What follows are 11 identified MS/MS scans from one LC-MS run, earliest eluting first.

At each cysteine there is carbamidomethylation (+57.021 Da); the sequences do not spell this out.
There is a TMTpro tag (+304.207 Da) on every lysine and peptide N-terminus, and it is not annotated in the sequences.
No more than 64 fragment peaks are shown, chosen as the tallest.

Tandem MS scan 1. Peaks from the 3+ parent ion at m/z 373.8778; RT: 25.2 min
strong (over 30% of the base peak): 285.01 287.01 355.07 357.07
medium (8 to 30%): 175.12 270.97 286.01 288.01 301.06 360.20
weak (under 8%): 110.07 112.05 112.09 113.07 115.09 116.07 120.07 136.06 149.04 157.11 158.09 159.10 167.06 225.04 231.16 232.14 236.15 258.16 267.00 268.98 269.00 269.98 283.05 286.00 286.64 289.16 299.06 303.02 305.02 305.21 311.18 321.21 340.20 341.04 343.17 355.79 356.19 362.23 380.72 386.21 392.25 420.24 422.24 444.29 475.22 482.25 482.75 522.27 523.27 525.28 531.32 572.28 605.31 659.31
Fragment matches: y1 +R at 175.12, y2 +G at 232.14, y3 +Q at 360.20, y4 +D at 475.22, y5 +P at 572.28, y5++ at 286.64, y6 +S at 659.31, b1++ +R at 231.16, b4++ +SPD at 380.72, y1-H2O at 157.11, y1-NH3 at 158.09, y3-NH3 at 343.17, b2-NH3 at 531.32, immonium R-NH3 at 112.09, whole tag at 305.21
Peptide: RSPDQGR
Assignment confidence: 90%
Calculated mass: 1118.6117 Da; Bond coverage: 6 of 6; From protein: Carbohydrate sulfotransferase 12 (CHST12, Q9NRB3); Position in protein: 113-119; Protein's organism: Homo sapiens; Neutral mass: 1118.612 Da

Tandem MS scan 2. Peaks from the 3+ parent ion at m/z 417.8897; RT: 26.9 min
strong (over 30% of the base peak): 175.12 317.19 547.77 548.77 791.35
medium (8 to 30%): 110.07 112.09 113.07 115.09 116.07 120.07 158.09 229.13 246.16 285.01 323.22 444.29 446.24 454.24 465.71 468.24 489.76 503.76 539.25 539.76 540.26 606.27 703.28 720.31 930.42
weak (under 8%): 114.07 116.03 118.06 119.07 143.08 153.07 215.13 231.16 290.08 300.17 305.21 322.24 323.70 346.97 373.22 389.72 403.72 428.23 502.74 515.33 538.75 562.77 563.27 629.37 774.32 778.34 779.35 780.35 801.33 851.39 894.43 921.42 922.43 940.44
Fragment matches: y1 +R at 175.12, y2 +A at 246.16, y3 +A at 317.19, y4 +E at 446.24, y5 +C at 606.27, y6 +N at 720.31, y7 +A at 791.35, b1++ +R at 231.16, b3++ +AN at 323.70, b4++ +C at 403.72, b5++ +E at 468.24, b6++ +A at 503.76, y1-NH3 at 158.09, y2-NH3 at 229.13, y3-NH3 at 300.17, y4-H2O at 428.23, y6-NH3 at 703.28, y7-NH3 at 774.32, b2-NH3 at 515.33, b3-NH3 at 629.37, int. AA-CO at 115.09, int. AA at 143.08, int. CE at 290.08, immonium R-NH3 at 112.09, whole tag at 305.21
Peptide: RANCEAAR
Assignment confidence: 99%
Calculated mass: 1250.6474 Da; Bond coverage: 7 of 7; From protein: Vigilin (HDLBP, Q00341); Position in protein: 633-640; Protein's organism: Homo sapiens; Neutral mass: 1250.647 Da

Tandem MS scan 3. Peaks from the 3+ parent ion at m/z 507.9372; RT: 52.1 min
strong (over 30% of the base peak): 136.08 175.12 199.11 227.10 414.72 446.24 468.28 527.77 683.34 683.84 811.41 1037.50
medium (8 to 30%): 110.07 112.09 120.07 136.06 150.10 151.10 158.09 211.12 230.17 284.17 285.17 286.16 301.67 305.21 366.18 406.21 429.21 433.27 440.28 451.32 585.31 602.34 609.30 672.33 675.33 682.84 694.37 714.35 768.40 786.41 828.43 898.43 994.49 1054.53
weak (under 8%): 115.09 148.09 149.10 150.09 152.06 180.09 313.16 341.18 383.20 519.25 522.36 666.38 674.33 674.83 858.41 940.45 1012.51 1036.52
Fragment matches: y1 +R at 175.12, y4 +PSS at 446.24, y5 +R at 602.34, y5++ at 301.67, y7 +PE at 828.43, y7++ at 414.72, y9 +PE at 1054.53, y9++ at 527.77, b1 +Y at 468.28, b3 +PE at 694.37, y1-NH3 at 158.09, y4-NH3 at 429.21, y5-NH3 at 585.31, y6-NH3 at 714.35, y7-NH3 at 811.41, y7-NH3++ at 406.21, y8-NH3 at 940.45, y9-H2O at 1036.52, y9-NH3 at 1037.50, y9-NH3++ at 519.25, a1 at 440.28, a3 at 666.38, int. PE-CO at 199.11, int. PE at 227.10, int. PER at 383.20, int. PEPER at 609.30, immonium R-NH3 at 112.09, immonium Y at 136.08, whole tag at 305.21
Peptide: YPEPERPSSR
Assignment confidence: 99%
Calculated mass: 1520.7908 Da; Bond coverage: 5 of 9; From protein: Protein transport protein Sec16A (SEC16A, O15027); Position in protein: 1215-1224; Protein's organism: Homo sapiens; Neutral mass: 1520.790 Da

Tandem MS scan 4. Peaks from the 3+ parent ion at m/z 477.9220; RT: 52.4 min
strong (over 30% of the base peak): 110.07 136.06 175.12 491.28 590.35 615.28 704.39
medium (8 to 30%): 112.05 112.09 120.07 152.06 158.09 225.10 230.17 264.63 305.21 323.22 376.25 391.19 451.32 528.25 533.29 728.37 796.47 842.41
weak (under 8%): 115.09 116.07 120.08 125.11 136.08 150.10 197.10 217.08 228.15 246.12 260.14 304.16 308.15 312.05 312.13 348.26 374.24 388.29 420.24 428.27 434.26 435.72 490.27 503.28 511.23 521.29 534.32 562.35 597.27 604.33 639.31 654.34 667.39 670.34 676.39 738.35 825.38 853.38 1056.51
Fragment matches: y1 +R at 175.12, y2 +E at 304.16, y3 +S at 391.19, y4 +H at 528.25, y4++ at 264.63, y5 +S at 615.28, y5++ at 308.15, y6 +L at 728.37, y7 +N at 842.41, y9 +DV at 1056.51, b1 +A at 376.25, b2 +D at 491.28, b3 +V at 590.35, b4 +N at 704.39, b7++ +LSH at 521.29, y1-NH3 at 158.09, y4-NH3 at 511.23, y5-H2O at 597.27, y7-NH3 at 825.38, a1 at 348.26, a3 at 562.35, a4 at 676.39, int. SH-CO at 197.10, int. SE at 217.08, int. SH at 225.10, int. SHS at 312.13, immonium H at 110.07, immonium R-NH3 at 112.09, whole tag at 305.21
Peptide: ADVNLSHSER
Assignment confidence: 99%
Calculated mass: 1430.7438 Da; Bond coverage: 9 of 9; From protein: Pericentrin (PCNT, O95613); Position in protein: 1146-1155; Protein's organism: Homo sapiens; Neutral mass: 1430.744 Da

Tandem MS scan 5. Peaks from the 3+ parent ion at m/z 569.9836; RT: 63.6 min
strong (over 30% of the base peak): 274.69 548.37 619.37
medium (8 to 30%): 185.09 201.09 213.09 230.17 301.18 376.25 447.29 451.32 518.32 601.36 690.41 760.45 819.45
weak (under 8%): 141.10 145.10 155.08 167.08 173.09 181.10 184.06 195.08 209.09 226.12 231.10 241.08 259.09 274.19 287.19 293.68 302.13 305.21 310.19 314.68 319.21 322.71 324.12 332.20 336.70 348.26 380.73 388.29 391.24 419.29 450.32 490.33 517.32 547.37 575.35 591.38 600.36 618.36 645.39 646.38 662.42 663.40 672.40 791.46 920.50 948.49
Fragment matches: y1 +K at 451.32, y2 +P at 548.37, y2++ at 274.69, y3 +D at 663.40, y3++ at 332.20, y4 +P at 760.45, y4++ at 380.73, b1 +A at 376.25, b2 +A at 447.29, b3 +A at 518.32, b4 +T at 619.37, b5 +A at 690.41, b6 +E at 819.45, b7 +E at 948.49, y3-H2O at 645.39, b4-H2O at 601.36, b5-H2O at 672.40, a1 at 348.26, a2 at 419.29, a3 at 490.33, a4 at 591.38, a5 at 662.42, a6 at 791.46, a7 at 920.50, int. AT-CO at 145.10, int. AT-H2O at 155.08, int. AT at 173.09, int. PD-CO at 185.09, int. AE at 201.09, int. PD at 213.09, int. EE-CO at 231.10, int. EE-H2O at 241.08, int. EE at 259.09, int. TAE at 302.13, whole tag at 305.21
Peptide: AAATAEEPDPK
Assignment confidence: 99%
Calculated mass: 1706.9336 Da; Bond coverage: 10 of 10; From protein: Nucleosome assembly protein 1-like 4 (NAP1L4, Q99733); Position in protein: 147-157; Protein's organism: Homo sapiens; Neutral mass: 1706.929 Da

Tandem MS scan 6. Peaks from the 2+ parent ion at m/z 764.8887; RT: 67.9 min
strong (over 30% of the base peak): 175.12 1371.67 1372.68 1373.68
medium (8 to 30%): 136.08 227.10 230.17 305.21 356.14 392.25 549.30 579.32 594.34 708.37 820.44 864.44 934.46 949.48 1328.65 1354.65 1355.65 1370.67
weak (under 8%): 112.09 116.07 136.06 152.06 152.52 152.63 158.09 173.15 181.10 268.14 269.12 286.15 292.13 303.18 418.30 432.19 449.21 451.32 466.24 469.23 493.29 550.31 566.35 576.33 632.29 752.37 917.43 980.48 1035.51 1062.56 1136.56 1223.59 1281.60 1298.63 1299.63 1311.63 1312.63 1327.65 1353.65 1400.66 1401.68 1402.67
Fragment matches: y1 +R at 175.12, y5 at 549.30, y8 +SLD at 864.44, b3 +GST at 550.31, b5 +DS at 752.37, b7 +LD at 980.48, b11 at 1354.65, y1-NH3 at 158.09, immonium R-NH3 at 112.09, whole tag at 305.21
Peptide: GSTDSLDSLSSR
Assignment confidence: 90%
Calculated mass: 1527.7701 Da; Bond coverage: 5 of 11; From protein: Neurabin-1 (PPP1R9A, Q9ULJ8); Position in protein: 183-194; Protein's organism: Homo sapiens; Neutral mass: 1527.763 Da
Looks chimeric with: STTPEELYQR (2+), giving y2 at 303.18, y3 at 466.24, b2 at 493.29, y4 at 579.32, b3 at 594.34, y5 at 708.37, b5 at 820.44, y7 at 934.46, b6 at 949.48, y8 at 1035.51, b7 at 1062.56, y9 at 1136.56

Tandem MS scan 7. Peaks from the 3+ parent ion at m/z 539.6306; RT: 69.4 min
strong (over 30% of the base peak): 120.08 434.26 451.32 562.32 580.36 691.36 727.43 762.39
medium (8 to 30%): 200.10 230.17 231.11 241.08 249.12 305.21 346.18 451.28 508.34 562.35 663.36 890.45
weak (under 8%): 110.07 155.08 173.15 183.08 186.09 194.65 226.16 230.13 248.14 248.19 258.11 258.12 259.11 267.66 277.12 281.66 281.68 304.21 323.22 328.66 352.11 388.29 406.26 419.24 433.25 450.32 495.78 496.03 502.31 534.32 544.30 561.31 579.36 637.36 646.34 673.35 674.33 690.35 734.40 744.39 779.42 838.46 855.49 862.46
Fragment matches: y1 +K at 451.32, y1++ at 226.16, y2 +E at 580.36, y3 +F at 727.43, y4 +Q at 855.49, b1 +E at 434.26, b2 +Q at 562.32, b3 +E at 691.36, b4 +A at 762.39, b5 +Q at 890.45, y2-H2O at 562.35, y2-H2O++ at 281.68, y4-NH3 at 838.46, y4-H2O++ at 419.24, b2-H2O at 544.30, b3-H2O at 673.35, b3-NH3 at 674.33, b4-H2O at 744.39, a1 at 406.26, a2 at 534.32, a3 at 663.36, a4 at 734.40, a5 at 862.46, int. AQ at 200.10, int. FE-CO at 249.12, int. QE at 258.11, int. FE-H2O at 259.11, int. FE at 277.12, immonium F at 120.08, whole tag at 305.21
Peptide: EQEAQFEK
Assignment confidence: 99%
Calculated mass: 1615.8703 Da; Bond coverage: 7 of 7; From protein: Catenin delta-1 (CTNND1, O60716); Position in protein: 18-25; Protein's organism: Homo sapiens; Neutral mass: 1615.870 Da

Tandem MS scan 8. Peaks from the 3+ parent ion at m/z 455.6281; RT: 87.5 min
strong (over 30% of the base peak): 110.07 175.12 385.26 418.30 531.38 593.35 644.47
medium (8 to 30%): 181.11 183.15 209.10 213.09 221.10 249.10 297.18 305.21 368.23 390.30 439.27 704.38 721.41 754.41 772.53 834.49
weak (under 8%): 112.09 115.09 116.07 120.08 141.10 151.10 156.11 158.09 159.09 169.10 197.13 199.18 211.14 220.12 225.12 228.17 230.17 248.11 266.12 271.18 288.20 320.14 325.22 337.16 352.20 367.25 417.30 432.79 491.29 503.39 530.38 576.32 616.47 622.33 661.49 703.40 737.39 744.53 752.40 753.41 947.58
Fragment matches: y1 +R at 175.12, y2 +L at 288.20, y3 +P at 385.26, y5 +HA at 593.35, y5++ at 297.18, y6 +Q at 721.41, y7 +L at 834.49, y8 +L at 947.58, b1 +L at 418.30, b2 +L at 531.38, b3 +L at 644.47, b4 +Q at 772.53, y1-NH3 at 158.09, y2-NH3 at 271.18, y3-H2O at 367.25, y3-NH3 at 368.23, y4-NH3 at 439.27, y5-NH3 at 576.32, y6-NH3 at 704.38, a1 at 390.30, a2 at 503.39, a3 at 616.47, a4 at 744.53, int. AP-CO at 141.10, int. AP at 169.10, int. HA-CO at 181.11, int. PL-CO at 183.15, int. HA at 209.10, int. PL at 211.14, int. QH at 266.12, int. QHA at 337.16, immonium H at 110.07, immonium R-NH3 at 112.09, whole tag at 305.21
Peptide: LLLQHAPLR
Assignment confidence: 99%
Calculated mass: 1363.8624 Da; Bond coverage: 7 of 8; From protein: Testis-expressed protein 10 (TEX10, Q9NXF1); Position in protein: 866-874; Protein's organism: Homo sapiens; Neutral mass: 1363.862 Da

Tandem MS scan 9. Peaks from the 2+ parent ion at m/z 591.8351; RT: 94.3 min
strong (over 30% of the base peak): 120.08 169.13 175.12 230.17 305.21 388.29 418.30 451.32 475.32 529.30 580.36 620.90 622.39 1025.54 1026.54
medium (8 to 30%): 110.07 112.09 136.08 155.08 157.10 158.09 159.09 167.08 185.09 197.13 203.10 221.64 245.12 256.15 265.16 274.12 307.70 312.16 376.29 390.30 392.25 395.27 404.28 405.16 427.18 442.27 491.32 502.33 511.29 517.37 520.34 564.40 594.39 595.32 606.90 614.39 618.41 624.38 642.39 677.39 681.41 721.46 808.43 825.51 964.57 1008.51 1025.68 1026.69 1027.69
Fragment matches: y1 +R at 175.12, b1 +V at 404.28, b2 +S at 491.32, b3 +W at 677.39, b4 +M at 808.43, y1-NH3 at 158.09, y2-NH3 at 245.12, a1 at 376.29, immonium R-NH3 at 112.09, immonium W at 159.09, whole tag at 305.21
Peptide: VSWMISR
Assignment confidence: 90%
Calculated mass: 1181.6552 Da; Bond coverage: 5 of 6; From protein: Receptor expression-enhancing protein 3 (REEP3, Q6NUK4); Position in protein: 2-8; Protein's organism: Homo sapiens; Neutral mass: 1181.656 Da

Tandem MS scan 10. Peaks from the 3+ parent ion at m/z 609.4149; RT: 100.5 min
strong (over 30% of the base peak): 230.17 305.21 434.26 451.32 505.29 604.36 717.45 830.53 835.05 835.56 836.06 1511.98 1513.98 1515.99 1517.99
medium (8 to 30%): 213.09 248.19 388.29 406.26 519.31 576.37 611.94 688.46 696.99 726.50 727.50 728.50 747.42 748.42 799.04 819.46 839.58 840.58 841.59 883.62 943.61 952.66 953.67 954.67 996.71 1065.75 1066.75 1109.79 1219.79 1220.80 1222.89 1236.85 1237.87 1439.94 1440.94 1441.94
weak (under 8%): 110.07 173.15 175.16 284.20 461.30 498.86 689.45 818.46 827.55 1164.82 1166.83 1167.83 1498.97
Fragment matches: y1 +K at 451.32, y2 +K at 883.62, y3 +L at 996.71, y3++ at 498.86, y4 +L at 1109.79, y5++ +L at 611.94, y7++ +AV at 696.99, b1 +E at 434.26, b2 +A at 505.29, b3 +V at 604.36, b4 +L at 717.45, b5 +L at 830.53, b6 +L at 943.61, b7++ +K at 688.46, a1 at 406.26, a3 at 576.37, a4 at 689.45, int. AVL at 284.20, whole tag at 305.21
Peptide: EAVLLLKK
Assignment confidence: 99%
Calculated mass: 1825.2222 Da; Bond coverage: 7 of 7; From protein: Large ribosomal subunit protein uL4 (RPL4, P36578); Position in protein: 166-173; Protein's organism: Homo sapiens; Neutral mass: 1825.223 Da

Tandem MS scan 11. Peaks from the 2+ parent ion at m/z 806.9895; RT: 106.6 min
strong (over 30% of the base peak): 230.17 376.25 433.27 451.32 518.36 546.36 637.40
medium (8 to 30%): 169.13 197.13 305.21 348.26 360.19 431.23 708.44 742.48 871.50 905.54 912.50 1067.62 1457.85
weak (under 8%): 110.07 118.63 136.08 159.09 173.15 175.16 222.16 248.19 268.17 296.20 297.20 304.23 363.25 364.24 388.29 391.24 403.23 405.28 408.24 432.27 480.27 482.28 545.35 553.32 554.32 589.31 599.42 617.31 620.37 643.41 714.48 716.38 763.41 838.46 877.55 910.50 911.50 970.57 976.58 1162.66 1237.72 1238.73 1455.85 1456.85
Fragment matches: y1 +K at 451.32, y2 +W at 637.40, y3 +A at 708.44, y4 +Y at 871.50, y5 +V at 970.57, y6 +P at 1067.62, y8 +GI at 1237.72, b1 +A at 376.25, b2 +G at 433.27, b3 +I at 546.36, b4 +P at 643.41, b5 +V at 742.48, b6 +Y at 905.54, b7 +A at 976.58, b8 +W at 1162.66, y2-NH3 at 620.37, a1 at 348.26, a2 at 405.28, a3 at 518.36, a5 at 714.48, a6 at 877.55, int. PV-CO at 169.13, int. PV at 197.13, int. GIP at 268.17, int. PVY at 360.19, int. PVYA at 431.23, int. PVYAW at 617.31, immonium Y at 136.08, immonium W at 159.09, whole tag at 305.21, y8 M+1 at 1238.73
Peptide: AGIPVYAWK
Assignment confidence: 99%
Calculated mass: 1611.9634 Da; Bond coverage: 8 of 8; From protein: Adenosylhomocysteinase (AHCY, P23526); Position in protein: 95-103; Protein's organism: Homo sapiens; Neutral mass: 1611.964 Da

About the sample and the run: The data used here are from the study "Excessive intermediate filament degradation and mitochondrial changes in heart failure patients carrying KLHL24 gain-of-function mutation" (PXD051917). Species: Homo sapiens. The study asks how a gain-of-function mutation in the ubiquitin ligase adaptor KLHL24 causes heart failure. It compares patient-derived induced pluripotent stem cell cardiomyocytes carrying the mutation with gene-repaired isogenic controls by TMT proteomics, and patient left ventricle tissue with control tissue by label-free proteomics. The protein sample was treated with trypsin for digestion. Spectra were recorded on Orbitrap Exploris 480 using HCD fragmentation.